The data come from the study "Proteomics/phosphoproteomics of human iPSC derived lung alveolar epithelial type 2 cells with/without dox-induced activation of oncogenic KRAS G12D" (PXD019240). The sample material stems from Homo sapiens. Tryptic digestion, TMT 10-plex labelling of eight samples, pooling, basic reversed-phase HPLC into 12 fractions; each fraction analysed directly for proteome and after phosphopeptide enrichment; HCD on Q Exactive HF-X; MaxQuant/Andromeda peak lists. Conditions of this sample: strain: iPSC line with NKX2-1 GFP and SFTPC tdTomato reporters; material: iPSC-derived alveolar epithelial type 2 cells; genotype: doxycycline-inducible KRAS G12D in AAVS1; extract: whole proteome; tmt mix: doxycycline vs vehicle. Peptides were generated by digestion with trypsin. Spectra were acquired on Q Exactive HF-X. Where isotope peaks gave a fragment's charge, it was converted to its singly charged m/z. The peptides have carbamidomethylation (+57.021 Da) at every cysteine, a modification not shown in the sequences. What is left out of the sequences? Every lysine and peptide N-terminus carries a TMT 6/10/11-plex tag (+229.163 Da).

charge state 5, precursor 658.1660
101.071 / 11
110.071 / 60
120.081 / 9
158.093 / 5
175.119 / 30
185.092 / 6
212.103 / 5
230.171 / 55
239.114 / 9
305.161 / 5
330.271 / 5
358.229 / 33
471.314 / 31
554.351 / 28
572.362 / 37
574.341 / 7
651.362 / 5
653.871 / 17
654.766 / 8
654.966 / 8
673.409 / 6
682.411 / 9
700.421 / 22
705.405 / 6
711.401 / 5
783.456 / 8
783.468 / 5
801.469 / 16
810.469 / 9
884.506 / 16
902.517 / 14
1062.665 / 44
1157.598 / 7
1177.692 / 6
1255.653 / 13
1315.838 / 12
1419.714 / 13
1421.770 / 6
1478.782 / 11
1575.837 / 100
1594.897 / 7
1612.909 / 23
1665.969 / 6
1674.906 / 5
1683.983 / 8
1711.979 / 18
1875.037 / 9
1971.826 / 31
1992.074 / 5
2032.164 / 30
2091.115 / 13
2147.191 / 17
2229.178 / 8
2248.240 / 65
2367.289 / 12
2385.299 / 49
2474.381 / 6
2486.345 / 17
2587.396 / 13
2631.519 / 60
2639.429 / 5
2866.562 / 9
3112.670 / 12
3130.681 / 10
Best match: QLTQTTHTDKVPGDEDKGINVFR [firm, 99%]
Calculated mass: 3285.7926 Da | Bonds covered: 20 of 22 | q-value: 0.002 | Organism: Homo sapiens
Peak assignments:
immonium Q: 101.071
immonium H: 110.071
immonium F: 120.081
y1-NH3: 158.093
y1: 175.119
whole tag: 230.171
internal TH: 239.114
y2-NH3: 305.161
b1: 358.229
b2: 471.314
b3-H2O: 554.351
b3: 572.362
internal TDK: 574.341
y9++: 653.871
precursor-NH3^5: 654.766
precursor-NH3^5 13C: 654.966
internal TDKV: 673.409
b4-H2O: 682.411
b4: 700.421
y6: 705.405
internal HTDK: 711.401
b5-H2O: 783.456
b5: 801.469
b6-H2O: 884.506
b6: 902.517
y7: 1062.665
y8: 1177.692
b9: 1255.653
y10: 1421.770
y11: 1478.782
y12: 1575.837
b10-H2O: 1594.897
b10: 1612.909
y13: 1674.906
a11: 1683.983
b11: 1711.979
y14: 2032.164
y15: 2147.191
y16: 2248.240
y17-H2O: 2367.289
y17: 2385.299
y18: 2486.345
y19: 2587.396
b18: 2639.429
b20: 2866.562
b22: 3112.670